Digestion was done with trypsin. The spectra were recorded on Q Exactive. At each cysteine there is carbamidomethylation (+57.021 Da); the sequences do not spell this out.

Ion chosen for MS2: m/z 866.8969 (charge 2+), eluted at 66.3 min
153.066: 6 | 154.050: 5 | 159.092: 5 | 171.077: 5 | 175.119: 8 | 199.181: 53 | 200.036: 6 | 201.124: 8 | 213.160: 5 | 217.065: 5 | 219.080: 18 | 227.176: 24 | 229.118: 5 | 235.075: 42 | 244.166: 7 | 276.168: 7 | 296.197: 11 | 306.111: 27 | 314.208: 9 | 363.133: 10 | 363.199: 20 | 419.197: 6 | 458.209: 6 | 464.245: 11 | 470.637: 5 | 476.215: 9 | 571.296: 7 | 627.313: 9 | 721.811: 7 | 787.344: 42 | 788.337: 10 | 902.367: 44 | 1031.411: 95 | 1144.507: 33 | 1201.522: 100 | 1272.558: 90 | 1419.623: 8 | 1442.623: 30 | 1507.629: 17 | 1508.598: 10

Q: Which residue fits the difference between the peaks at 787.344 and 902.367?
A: The separation is 115.023, consistent with aspartate (D) at residue mass 115.027.

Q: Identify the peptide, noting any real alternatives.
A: LLSM[Oxidation]AGIEDCYTSTR (high)

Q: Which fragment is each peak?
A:
m/z 175.119: y1
m/z 276.168: y2
m/z 363.199: y3
m/z 464.245: y4
m/z 627.313: y5
m/z 787.344: y6
m/z 902.367: y7
m/z 1031.411: y8
m/z 1144.507: y9
m/z 1201.522: y10
m/z 1272.558: y11
m/z 227.176: b2
m/z 314.208: b3
m/z 1442.623: y13-CH4SO
m/z 296.197: b3-H2O
m/z 571.296: b6-H2O
m/z 199.181: a2
m/z 201.124: int(LS)
m/z 217.065: int(SM[Oxidation]-H2O)
m/z 219.080: int(M[Oxidation]A)
m/z 235.075: int(SM[Oxidation])
m/z 306.111: int(SM[Oxidation]A)
m/z 363.133: int(SM[Oxidation]AG)
m/z 419.197: int(LSM[Oxidation]A)

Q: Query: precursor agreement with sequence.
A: Error -0.9 ppm vs. calculated m/z 866.8977.

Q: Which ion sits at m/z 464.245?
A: mz=464.245; ion=y4; description=the last 4 residues (TSTR), charge 1+

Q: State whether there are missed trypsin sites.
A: None present.